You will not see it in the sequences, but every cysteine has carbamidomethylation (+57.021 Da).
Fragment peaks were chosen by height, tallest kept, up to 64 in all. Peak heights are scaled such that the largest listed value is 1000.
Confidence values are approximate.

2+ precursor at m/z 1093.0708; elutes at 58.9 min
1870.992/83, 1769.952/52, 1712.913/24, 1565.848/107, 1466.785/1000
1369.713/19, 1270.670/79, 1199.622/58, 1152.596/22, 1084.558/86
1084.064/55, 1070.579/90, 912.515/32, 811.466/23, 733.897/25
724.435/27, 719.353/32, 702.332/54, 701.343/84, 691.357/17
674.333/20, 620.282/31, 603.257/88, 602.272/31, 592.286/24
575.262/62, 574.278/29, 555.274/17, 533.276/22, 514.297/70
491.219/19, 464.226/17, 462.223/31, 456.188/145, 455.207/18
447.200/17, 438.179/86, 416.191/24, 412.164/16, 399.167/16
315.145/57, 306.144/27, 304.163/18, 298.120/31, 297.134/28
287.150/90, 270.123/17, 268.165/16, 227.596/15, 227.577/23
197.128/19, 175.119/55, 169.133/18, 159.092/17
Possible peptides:
1. QWTGFVPVAEGTTSPLPLER (prob. 0.99)
PTMs: none
Bond coverage: 15 of 19
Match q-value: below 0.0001
Taxon: Myxococcus xanthus
Order not shown by the fragments: Q1-W2, G11-T12, P15-L16, P17-L18
Labelled peaks: W immonium at 159.09 | int. VP-CO at 169.13 | y1 at 175.12 | int. VP at 197.13 | int. PVA at 268.17 | a2 at 287.15 | b2-H2O at 297.13 | b2-NH3 at 298.12 | y2 at 304.16 | int. TGF at 306.14 | b2 at 315.15 | b3-NH3 at 399.17 | b3 at 416.19 | b4-H2O at 455.21 | b4-NH3 at 456.19 | y4 at 514.30 | int. PVAEGT at 555.27 | a5 at 592.29 | b5-H2O at 602.27 | b5-NH3 at 603.26 | b5 at 620.28 | a6 at 691.36 | b6-H2O at 701.34 | b6-NH3 at 702.33 | b6 at 719.35 | y6 at 724.44 | y14++ at 733.90 | y7 at 811.47 | y8 at 912.52 | y10 at 1070.58 | precursor-H2O++ at 1084.06 | precursor-NH3++ at 1084.56 | y11 at 1199.62 | y12 at 1270.67 | y13 at 1369.71 | y14 at 1466.79 | y15 at 1565.85 | y16 at 1712.91 | y17 at 1769.95 | y18 at 1870.99

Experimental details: organism=Myxococcus xanthus DK 1622. The sample: strain: DK1622 derivative. The digesting enzyme was trypsin. The peptides were measured on Q Exactive.